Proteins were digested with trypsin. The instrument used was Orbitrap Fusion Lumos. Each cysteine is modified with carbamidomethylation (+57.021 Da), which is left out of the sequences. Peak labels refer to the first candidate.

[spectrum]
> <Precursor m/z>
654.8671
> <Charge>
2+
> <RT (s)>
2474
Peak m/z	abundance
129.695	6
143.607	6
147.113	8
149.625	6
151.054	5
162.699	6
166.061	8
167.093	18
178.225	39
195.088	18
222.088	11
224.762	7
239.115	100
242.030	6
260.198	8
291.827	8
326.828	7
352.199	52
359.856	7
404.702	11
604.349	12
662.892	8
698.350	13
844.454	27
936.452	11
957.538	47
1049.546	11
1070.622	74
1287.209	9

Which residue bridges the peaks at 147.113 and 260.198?
The gap is 113.085, which matches leucine or isoleucine (L/I), residue mass 113.084.

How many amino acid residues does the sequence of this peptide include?
11 residues in total.

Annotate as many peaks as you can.
147.113 (y1 +K); 260.198 (y2 +I); 844.454 (y7); 957.538 (y8 +I); 1070.622 (y9 +I); 604.349 (y10^2+ +H); 239.115 (b2 +TH); 352.199 (b3 +I); 404.702 (b7^2+); 936.452 (b8 +Q); 1049.546 (b9 +L)

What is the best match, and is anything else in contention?
THIINDNQLIK
Match confidence: near certain

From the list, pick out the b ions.
b2, b3, b7, b8 and b9.